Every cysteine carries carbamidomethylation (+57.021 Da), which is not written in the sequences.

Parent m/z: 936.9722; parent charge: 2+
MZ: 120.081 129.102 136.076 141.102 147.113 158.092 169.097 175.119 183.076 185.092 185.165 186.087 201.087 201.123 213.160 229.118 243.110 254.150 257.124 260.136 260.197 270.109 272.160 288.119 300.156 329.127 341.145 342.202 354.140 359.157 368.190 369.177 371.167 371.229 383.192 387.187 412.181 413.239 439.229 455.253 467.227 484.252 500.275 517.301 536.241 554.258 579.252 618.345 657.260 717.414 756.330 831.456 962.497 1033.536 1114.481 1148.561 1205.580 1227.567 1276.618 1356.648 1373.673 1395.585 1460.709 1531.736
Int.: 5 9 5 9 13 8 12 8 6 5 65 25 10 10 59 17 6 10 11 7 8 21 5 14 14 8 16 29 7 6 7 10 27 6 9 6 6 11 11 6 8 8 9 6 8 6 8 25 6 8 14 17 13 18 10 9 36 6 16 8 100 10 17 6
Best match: IVEASPAGDAMNVTQEIK (prob. 0.99)
Elemental formula: C79H133N21O29S; Calculated monoisotopic mass: 1871.9299 Da; Error: -0.0 ppm; Matched intensity: 71%; Backbone bonds with an ion: 15 of 17; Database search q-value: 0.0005; Order not shown by the fragments: I1-V2, Q15-E16
Ions assigned:
129.10: y1-H2O
141.10: int PA-CO
147.11: y1
169.10: int PA
183.08: int EA-H2O
185.09: int SP
185.17: a2
201.09: int EA
201.12: int VT
213.16: b2
229.12: int VE
260.20: y2
270.11: int EAS-H2O
288.12: int EAS
300.16: int VEA
341.15: int PAGD
342.20: b3
359.16: int TQE
371.23: y3-H2O
387.19: int VEAS
412.18: int PAGDA
413.24: b4
500.28: b5
517.30: y4
618.35: y5
717.41: y6
831.46: y7
962.50: y8
1033.54: y9
1148.56: y10
1205.58: y11
1276.62: y12
1356.65: b14
1373.67: y13
1460.71: y14
1531.74: y15

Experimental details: Organisms in this study: Spodoptera frugiperda and Trichoplusia ni. The sample: strain: Sf21; material: cells; extract: tryptic peptides, high pH reversed-phase prefractionated; method: MaxQuant Andromeda peak list, HCD FTMS. The peptides come from proteins digested with trypsin. Charge deconvolution was applied to those fragments whose charge was readable.